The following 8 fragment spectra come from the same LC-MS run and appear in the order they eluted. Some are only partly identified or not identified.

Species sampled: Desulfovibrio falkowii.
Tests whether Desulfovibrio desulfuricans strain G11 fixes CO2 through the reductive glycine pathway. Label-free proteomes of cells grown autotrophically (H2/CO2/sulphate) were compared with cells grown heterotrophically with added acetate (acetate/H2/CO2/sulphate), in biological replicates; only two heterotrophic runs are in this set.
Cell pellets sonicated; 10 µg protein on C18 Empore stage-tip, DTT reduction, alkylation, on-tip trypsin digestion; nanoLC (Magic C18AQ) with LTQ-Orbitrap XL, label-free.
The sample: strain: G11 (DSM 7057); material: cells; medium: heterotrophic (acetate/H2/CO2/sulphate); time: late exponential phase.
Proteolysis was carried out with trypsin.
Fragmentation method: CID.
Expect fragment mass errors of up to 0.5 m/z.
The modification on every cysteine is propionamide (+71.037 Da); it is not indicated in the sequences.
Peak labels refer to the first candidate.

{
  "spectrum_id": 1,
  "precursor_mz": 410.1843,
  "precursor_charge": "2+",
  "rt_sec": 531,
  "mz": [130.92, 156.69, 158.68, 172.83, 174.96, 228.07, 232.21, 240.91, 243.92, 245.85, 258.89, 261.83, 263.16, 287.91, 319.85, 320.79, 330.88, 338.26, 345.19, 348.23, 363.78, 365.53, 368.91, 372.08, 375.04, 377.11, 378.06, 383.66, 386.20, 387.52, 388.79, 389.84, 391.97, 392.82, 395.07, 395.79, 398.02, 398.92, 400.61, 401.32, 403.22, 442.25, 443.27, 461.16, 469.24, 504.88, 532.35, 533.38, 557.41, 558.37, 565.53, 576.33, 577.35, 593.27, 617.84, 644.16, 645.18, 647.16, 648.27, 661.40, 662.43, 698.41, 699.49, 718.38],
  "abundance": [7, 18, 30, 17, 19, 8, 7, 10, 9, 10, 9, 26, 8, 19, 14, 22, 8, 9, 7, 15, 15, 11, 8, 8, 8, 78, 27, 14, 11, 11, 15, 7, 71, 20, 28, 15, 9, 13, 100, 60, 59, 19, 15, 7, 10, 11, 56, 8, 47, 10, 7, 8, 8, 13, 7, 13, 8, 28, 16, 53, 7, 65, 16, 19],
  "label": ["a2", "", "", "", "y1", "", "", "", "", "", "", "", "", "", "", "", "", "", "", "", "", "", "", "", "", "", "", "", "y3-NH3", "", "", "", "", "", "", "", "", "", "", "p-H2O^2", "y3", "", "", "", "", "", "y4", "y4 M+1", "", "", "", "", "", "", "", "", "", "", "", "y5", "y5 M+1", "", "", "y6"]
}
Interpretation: TGEEPMR
Reliability: 80%
Measured neutral mass: 818.354 Da

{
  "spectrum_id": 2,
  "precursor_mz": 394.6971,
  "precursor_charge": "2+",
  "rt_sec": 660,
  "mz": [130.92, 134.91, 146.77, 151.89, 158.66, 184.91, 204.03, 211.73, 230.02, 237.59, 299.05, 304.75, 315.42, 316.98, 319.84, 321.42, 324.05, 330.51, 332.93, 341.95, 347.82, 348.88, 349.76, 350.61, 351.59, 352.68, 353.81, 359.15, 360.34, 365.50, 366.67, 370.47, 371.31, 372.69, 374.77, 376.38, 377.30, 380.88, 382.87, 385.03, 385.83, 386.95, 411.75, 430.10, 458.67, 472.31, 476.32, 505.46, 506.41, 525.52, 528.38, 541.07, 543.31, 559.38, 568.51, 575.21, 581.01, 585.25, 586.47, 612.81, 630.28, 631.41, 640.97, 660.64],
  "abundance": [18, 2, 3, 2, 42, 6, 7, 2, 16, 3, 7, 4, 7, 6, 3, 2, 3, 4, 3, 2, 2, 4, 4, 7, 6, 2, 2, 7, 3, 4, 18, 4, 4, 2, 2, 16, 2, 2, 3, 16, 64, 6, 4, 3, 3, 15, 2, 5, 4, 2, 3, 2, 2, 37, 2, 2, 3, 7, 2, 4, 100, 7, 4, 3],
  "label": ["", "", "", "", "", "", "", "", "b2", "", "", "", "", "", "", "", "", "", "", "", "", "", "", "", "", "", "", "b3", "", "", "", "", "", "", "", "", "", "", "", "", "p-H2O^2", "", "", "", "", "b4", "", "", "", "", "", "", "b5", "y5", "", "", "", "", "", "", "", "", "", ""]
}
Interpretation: DNEIAAR
Reliability: 35%
Measured neutral mass: 787.380 Da

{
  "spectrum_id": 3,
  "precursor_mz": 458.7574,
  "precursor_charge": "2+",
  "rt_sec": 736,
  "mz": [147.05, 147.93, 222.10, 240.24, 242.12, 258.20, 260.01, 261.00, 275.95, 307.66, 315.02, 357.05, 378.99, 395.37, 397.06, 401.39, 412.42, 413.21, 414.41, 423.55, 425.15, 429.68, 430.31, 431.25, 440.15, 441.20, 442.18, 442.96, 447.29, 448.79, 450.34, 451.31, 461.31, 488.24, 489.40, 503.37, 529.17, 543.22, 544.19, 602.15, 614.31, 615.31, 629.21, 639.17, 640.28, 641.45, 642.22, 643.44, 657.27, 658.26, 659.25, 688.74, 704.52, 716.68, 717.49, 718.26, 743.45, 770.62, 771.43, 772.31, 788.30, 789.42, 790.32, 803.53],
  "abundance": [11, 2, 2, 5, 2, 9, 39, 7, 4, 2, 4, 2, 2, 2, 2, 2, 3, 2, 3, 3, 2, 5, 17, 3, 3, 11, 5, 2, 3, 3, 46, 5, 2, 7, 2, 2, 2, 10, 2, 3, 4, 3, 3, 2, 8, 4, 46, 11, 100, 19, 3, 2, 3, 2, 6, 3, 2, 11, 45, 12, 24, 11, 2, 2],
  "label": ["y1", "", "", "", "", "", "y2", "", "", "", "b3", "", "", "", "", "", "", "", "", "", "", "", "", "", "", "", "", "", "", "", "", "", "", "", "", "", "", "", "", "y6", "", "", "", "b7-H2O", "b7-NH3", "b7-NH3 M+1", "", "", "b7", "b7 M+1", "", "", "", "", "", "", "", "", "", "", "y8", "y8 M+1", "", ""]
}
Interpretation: KADVGADIK
Reliability: 80%
Measured neutral mass: 915.500 Da

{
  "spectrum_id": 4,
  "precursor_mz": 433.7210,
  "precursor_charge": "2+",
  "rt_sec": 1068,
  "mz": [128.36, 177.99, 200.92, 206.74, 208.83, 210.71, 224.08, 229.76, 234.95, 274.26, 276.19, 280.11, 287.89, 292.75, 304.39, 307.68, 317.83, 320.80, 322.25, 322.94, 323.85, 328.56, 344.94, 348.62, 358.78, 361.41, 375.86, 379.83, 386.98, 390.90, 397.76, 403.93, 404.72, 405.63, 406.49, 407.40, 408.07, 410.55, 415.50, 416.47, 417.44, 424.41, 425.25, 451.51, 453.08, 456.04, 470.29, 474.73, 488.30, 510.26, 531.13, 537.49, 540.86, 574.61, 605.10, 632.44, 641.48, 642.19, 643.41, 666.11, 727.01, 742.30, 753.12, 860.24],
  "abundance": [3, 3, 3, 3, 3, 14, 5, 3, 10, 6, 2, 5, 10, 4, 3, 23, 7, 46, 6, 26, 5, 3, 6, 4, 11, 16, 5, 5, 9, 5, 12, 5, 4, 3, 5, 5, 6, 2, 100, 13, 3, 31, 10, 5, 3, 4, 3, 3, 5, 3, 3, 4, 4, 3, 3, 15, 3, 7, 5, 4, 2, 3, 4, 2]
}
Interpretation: unidentified
Measured neutral mass: 865.427 Da

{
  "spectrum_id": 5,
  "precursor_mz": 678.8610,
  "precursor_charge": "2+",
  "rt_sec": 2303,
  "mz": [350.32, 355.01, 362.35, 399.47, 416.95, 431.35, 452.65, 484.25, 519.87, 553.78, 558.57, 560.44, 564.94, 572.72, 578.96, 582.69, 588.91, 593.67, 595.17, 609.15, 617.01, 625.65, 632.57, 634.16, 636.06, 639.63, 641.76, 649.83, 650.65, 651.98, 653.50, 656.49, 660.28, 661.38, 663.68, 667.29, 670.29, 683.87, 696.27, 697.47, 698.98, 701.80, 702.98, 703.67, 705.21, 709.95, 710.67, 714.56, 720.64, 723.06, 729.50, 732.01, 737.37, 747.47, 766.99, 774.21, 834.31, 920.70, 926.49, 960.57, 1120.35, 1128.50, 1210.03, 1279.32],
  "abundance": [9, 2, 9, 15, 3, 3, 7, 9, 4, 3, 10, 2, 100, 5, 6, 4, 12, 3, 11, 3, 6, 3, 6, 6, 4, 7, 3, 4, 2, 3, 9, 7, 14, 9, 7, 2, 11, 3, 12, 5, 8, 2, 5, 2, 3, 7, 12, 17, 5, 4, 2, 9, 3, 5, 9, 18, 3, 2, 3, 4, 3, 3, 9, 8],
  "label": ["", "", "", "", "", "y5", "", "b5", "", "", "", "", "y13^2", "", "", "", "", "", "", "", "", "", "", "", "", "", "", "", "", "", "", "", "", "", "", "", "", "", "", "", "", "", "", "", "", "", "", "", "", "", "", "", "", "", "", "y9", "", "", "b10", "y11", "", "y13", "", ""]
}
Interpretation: DIPASVAQGSAAAAK
Reliability: 30%
Measured neutral mass: 1355.707 Da

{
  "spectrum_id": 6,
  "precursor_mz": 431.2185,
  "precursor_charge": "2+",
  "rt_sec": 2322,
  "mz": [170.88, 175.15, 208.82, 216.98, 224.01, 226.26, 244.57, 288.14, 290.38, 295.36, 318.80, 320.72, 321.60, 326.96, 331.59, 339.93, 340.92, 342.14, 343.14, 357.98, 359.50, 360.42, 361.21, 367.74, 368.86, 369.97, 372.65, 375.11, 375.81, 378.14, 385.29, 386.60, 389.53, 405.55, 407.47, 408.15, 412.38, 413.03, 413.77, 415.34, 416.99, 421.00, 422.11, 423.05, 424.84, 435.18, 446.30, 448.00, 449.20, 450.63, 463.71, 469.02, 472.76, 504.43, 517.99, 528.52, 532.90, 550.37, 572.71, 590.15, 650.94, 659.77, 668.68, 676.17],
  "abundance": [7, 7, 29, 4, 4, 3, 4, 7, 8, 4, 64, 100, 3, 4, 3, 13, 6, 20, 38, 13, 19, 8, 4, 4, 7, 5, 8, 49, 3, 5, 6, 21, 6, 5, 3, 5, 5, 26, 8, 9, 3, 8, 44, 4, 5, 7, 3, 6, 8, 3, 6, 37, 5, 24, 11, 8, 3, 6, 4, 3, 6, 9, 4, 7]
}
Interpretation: no confident match
Measured neutral mass: 860.422 Da

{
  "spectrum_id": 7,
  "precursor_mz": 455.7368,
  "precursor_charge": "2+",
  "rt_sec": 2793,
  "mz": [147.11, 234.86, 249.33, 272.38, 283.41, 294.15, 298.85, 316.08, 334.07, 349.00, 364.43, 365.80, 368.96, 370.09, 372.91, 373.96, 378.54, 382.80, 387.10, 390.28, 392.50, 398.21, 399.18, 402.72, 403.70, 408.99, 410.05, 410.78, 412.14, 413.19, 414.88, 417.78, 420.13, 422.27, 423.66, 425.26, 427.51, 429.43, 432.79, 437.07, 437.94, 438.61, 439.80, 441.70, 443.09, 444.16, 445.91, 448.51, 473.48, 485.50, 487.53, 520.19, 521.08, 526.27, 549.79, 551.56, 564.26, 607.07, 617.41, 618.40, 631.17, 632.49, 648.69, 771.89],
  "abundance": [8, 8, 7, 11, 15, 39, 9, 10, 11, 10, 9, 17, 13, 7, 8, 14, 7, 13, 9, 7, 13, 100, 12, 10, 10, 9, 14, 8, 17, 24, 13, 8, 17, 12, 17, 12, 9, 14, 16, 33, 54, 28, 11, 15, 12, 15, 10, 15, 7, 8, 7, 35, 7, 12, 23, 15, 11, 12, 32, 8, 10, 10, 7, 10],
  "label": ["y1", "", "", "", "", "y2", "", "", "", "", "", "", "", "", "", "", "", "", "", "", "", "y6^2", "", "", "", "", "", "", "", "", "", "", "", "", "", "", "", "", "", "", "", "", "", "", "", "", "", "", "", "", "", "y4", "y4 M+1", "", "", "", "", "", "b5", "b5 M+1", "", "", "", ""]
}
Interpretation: DFKPEFK
Reliability: 90%
Formula: C44H63N9O12; Bonds covered: 4 of 6; Taxon: Desulfovibrio falkowii; Measured neutral mass: 909.459 Da; Order not fixed by the main ion series: F2-K3, P4-E5

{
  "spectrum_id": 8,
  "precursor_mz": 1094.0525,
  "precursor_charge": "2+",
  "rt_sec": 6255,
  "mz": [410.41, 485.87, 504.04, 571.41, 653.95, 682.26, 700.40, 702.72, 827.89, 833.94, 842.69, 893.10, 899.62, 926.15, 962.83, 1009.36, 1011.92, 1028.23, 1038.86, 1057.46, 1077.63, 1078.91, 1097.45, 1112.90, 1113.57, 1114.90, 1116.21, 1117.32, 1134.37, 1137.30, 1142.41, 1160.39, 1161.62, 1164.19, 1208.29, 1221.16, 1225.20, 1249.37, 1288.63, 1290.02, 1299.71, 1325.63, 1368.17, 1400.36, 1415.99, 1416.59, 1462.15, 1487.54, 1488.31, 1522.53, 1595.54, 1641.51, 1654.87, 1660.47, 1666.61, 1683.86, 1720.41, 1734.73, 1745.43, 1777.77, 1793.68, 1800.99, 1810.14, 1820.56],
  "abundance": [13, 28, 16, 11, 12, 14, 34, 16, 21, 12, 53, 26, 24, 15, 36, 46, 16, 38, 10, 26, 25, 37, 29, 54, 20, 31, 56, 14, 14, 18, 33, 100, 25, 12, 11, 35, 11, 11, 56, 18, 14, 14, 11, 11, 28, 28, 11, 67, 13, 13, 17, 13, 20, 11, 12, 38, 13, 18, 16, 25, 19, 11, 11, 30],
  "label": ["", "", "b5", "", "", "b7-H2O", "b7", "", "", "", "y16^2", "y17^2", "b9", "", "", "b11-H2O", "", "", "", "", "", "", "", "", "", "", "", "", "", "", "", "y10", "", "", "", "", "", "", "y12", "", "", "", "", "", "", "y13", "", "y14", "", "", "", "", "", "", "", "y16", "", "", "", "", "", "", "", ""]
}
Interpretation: GMDVTPVAQGAPTPETEFVLK
Reliability: 90%
Formula: C97H155N23O32S; Bonds covered: 6 of 20; Taxon: Desulfovibrio falkowii; Measured neutral mass: 2186.090 Da; Order not fixed by the main ion series: G1-V4, P6-V7, G10-A11, P12-K21